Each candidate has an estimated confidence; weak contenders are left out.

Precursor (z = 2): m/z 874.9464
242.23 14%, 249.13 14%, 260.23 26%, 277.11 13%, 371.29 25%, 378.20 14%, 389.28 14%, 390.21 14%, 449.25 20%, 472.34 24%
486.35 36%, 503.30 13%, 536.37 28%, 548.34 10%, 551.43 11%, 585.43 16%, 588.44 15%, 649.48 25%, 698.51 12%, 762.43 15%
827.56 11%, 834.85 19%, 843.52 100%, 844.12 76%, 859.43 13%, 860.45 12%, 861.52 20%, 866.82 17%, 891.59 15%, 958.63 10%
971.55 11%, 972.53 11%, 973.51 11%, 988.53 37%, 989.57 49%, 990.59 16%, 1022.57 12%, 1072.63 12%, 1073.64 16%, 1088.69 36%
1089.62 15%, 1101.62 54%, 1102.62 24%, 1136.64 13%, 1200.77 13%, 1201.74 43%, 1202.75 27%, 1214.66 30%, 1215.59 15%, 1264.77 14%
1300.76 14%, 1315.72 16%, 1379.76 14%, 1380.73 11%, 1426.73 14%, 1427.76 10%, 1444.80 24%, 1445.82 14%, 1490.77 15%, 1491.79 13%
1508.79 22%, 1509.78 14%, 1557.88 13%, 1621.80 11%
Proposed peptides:
1. TM[Oxidation]EAVLVQSADAISAAR (0.99)
Modified residues: oxidation on M2 | Theoretical neutral mass: 1747.8774 Da | Mass error: +0.5 ppm | Intensity explained: 37% | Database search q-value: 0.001 | Neutral mass: 1747.878 Da
Annotation:
y6: 588.44
y9 +SAD: 861.52
y10 +Q: 989.57
y11 +V: 1088.69
y12 +L: 1201.74
y13 +V: 1300.76
b2 +TM[Oxidation]: 249.13
b3 +E: 378.20
b4 +A: 449.25
b5 +V: 548.34
y9-H2O: 843.52
y10-H2O: 971.55
y10-H2O++: 486.35
b12-H2O: 1214.66
b16-NH3: 1557.88
y10 isotope: 990.59
y11 isotope: 1089.62
y12 isotope: 1202.75

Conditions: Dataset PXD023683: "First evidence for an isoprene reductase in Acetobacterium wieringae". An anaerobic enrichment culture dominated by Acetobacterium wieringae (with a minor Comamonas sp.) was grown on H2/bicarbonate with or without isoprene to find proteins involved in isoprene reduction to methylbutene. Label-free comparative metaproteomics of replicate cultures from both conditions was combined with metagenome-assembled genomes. Sample details: organism: enrichment culture (Acetobacterium wieringae and Comamonas sp.); material: cells; medium: H2/bicarbonate minimal medium; treatment: no isoprene; time: 10 days. Enzyme used for proteolysis: trypsin. The fragmentation method was HCD, and the measurements were made on Orbitrap Fusion Lumos. Fragment masses are of low resolution, good to about 0.5 m/z.